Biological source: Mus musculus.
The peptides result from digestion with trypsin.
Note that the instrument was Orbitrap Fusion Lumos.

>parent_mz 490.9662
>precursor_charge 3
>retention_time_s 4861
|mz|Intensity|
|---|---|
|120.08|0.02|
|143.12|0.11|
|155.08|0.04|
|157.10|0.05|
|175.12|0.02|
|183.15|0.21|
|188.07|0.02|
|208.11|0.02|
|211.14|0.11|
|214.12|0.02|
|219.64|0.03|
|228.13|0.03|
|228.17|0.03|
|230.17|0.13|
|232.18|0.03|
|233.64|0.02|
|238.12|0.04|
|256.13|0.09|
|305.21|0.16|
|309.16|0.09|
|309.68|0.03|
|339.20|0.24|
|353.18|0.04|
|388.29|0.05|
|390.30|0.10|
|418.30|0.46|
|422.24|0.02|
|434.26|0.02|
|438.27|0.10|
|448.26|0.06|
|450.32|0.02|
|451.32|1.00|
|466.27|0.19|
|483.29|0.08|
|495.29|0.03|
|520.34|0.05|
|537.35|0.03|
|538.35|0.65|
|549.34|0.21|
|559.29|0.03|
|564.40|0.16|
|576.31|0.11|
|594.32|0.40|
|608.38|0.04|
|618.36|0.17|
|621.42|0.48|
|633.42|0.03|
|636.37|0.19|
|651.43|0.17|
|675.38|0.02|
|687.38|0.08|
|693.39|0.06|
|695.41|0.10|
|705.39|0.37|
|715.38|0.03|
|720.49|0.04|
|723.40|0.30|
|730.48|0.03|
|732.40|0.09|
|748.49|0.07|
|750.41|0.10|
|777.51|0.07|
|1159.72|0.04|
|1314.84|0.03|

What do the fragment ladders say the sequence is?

Precursor m/z 490.9662, charge 3+, neutral mass 1469.877 Da.

Stepping through the y ions from the C-terminus, beginning from water plus a proton (19.018):
y1 451.32: +432.30 = K(+304.21)
y2 538.35: +87.03 = S
y3 651.43: +113.08 = L/I
y4 748.49: +97.06 = P
Taking the last y ion from MH+ leaves 722.39 = residues not identified by this step

b ladder, read from the N-terminal end, beginning with a proton (1.007):
b1 418.30: +417.29 = L/I with the terminal +304.21
b2 549.34: +131.04 = M
b3 636.37: +87.03 = S
b4 723.40: +87.03 = S

The peptide in the match is [TMTpro]-IMSSPLSK[TMTpro], at 1469.877 Da by calculation. Caveat: nothing in these steps tells L from I.

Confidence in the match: firm
Peaks accounted for: 183.15 = int(PL-CO), 211.14 = int(PL), 305.21 = intact tag, 390.30 = a1, 418.30 = b1, 451.32 = y1, 520.34 = y2-H2O, 538.35 = y2, 549.34 = b2, 608.38 = a3, 618.36 = b3-H2O, 633.42 = y3-H2O, 636.37 = b3, 651.43 = y3, 695.41 = a4, 705.39 = b4-H2O, 723.40 = b4, 730.48 = y4-H2O, 748.49 = y4